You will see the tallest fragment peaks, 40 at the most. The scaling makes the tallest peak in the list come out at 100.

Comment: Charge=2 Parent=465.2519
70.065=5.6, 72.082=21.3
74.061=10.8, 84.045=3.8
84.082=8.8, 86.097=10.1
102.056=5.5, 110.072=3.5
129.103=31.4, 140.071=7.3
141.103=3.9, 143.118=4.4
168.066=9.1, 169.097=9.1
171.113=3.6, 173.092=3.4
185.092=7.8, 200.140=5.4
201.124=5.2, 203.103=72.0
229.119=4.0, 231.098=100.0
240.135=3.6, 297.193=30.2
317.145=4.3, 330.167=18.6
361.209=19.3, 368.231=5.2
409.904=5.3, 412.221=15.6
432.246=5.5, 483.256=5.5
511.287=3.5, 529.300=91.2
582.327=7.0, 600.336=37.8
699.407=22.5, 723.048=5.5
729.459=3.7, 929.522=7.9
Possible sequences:
* TEVAPAKDV 0.99
Modified residues: none | Formula: C40H68N10O15 | Theoretical neutral mass: 928.4866 Da | Mass error: +2.9 ppm | Backbone bonds with an ion: 5 of 8 | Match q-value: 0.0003 | Source protein: Microtubule-associated protein 4 (MAP4, P27816) | Protein positions: 340-348 | Observed mass: 928.489 Da | Residues whose order the peaks leave open: T1-E2, K7-V9
Fragment assignments: 231.098 -> b2; 529.300 -> y5; 203.103 -> a2; 600.336 -> y6; 297.193 -> internal PAK; 699.407 -> y7; 72.082 -> V immonium; 361.209 -> y3; 330.167 -> b3; 412.221 -> internal PAKD; 74.061 -> a1; 169.097 -> internal AP; 84.082 -> K-17 immonium; 582.327 -> y6-18; 70.065 -> P immonium; 102.056 -> E immonium; 432.246 -> y4; 200.140 -> internal AK; 201.124 -> internal EV-28; 368.231 -> internal APAK; 143.118 -> internal VA-28; 229.119 -> internal EV; 141.103 -> internal AP-28; 84.045 -> E-18 immonium; 171.113 -> internal VA; 240.135 -> internal APA; 511.287 -> y5-18

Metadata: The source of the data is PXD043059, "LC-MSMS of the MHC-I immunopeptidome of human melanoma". Source species: Homo sapiens. Which protease was used? None; the peptides were measured undigested. The measurements were made on orbitrap.